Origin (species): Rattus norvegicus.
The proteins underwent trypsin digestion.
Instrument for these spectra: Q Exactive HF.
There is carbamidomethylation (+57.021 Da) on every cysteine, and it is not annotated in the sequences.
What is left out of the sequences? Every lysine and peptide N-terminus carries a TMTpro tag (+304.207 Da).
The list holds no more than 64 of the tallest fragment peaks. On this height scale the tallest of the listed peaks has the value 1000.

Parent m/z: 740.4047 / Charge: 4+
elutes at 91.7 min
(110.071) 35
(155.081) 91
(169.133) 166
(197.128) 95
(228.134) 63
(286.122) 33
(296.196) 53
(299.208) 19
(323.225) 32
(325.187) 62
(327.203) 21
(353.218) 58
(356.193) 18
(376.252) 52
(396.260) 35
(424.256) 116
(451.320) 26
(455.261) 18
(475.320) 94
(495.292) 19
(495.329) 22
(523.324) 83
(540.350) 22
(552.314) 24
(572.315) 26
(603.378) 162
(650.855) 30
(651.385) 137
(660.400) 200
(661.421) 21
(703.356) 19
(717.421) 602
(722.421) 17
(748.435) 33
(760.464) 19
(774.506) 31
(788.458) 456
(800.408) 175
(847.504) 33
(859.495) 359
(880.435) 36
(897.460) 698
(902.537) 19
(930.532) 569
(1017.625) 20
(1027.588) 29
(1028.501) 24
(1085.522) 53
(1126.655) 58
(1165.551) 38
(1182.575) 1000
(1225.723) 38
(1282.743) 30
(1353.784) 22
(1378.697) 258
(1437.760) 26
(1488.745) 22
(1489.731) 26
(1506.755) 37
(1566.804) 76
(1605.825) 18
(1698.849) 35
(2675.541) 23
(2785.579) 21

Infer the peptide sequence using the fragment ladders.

The precursor ion at m/z 740.4047 carries charge 4+, so its neutral mass is 2957.590 Da.

Stepping through the y ions from the C-terminus, beginning from water plus a proton (19.018):
y(n) 572.315: +553.297 = an unresolved gap
y(n) 703.356: +131.041 = M
y(n) 800.408: +97.052 = P
y(n) 897.460: +97.052 = P
y(n) 1028.501: +131.041 = M
y(n) 1085.522: +57.021 = G
y(n) 1182.575: +97.053 = P
y(n) 1378.697: +196.122 = a gap that may be P + V (this step gives no order)
y(n) 1506.755: +128.058 = Q
y(n) 1605.825: +99.070 = V
The whole peptide (MH+) lies 1352.77 above the last y ion, matching an unresolved gap

From the N-terminus, the b series, with one proton (1.007) as its origin:
b1 376.252: +375.245 = A with the terminal +304.21
b2 475.320: +99.068 = V
b3 603.378: +128.058 = Q
b4 660.400: +57.022 = G
b5 717.421: +57.021 = G
b6 788.458: +71.037 = A
b7 859.495: +71.037 = A
b8 930.532: +71.037 = A
b9 1027.588: +97.056 = P
b10 1126.655: +99.067 = V
b11 1225.723: +99.068 = V
b12 1282.743: +57.020 = G
b13 1353.784: +71.041 = A

What the steps support is AVQGGAAAPVVGAVQ[gap 196.122]PGMPPM[gap 553.297]; they leave the rest open.

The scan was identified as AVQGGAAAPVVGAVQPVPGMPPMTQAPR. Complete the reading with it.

The gap of 196.122 is PV, calculated 196.121.
The gap of 553.297 is TQAPR, calculated 553.297.
The peptide's calculated mass is 2957.590 Da.

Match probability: 99%
Interpreted peaks:
572.315: y5
703.356: y6
800.408: y7
897.460: y8
1028.501: y9
1085.522: y10
1182.575: y11
1378.697: y13
1506.755: y14
1605.825: y15
376.252: b1
475.320: b2
603.378: b3
660.400: b4
717.421: b5
788.458: b6
859.495: b7
930.532: b8
1027.588: b9
1126.655: b10
1225.723: b11
1282.743: b12
1353.784: b13
880.435: y8-NH3
1165.551: y11-NH3
1488.745: y14-H2O
1489.731: y14-NH3
760.464: a6
902.537: a8
155.081: int(PG)
169.133: int(PV-CO)
197.128: int(PV)
228.134: int(VQ)
286.122: int(PGM)
296.196: int(PVV)
325.187: int(VQP)
327.203: int(VVGA)
353.218: int(PVVG)
356.193: int(GAVQ)
424.256: int(VQPV)
523.324: int(PVVGAV)